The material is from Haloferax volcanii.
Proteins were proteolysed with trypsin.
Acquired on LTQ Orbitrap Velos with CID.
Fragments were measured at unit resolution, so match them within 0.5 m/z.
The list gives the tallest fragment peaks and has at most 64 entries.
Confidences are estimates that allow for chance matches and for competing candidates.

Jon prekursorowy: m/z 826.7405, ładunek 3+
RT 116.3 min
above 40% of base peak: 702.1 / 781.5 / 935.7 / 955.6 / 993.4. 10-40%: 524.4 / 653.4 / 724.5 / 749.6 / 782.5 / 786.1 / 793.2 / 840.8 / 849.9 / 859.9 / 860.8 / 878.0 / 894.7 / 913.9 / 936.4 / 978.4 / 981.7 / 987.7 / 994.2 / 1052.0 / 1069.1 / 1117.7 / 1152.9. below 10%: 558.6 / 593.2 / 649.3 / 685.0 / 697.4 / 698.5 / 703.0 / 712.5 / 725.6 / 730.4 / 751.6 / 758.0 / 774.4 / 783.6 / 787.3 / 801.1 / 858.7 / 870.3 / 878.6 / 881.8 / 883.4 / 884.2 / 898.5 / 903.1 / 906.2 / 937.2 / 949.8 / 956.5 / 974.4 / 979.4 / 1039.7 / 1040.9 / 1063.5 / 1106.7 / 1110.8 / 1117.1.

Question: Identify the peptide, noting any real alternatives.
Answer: RLLGEAQGDVEEAESLGAEFMAR (90%)

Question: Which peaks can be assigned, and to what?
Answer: y4 = 524.4 | y5 = 653.4 | b13²⁺ = 685.0 | y6 = 724.5 | y6 isotope = 725.6 | b14²⁺ = 749.6 | y7 = 781.5 | y7 isotope = 782.5 | b15²⁺ = 793.2 | b16²⁺ = 849.9 | b17²⁺ = 878.0 | y8 = 894.7 | b18²⁺ = 913.9 | y18²⁺ = 955.6 | b19²⁺ = 978.4 | y9 = 981.7 | b10 = 1039.7 | b20²⁺ = 1052.0 | b21²⁺ = 1117.1 | b22²⁺ or y22-H2O²⁺ = 1152.9

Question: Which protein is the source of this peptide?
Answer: Small ribosomal subunit protein uS4 (rps4, A0A558G966), residues 56 to 78.

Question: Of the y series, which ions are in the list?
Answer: y4, y5, y6, y7, y8, y9 and y18.

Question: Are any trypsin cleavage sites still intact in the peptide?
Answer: 1; cleavage was missed after R1.

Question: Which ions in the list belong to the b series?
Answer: b10, b13, b14, b15, b16, b17, b18, b19, b20 and b21.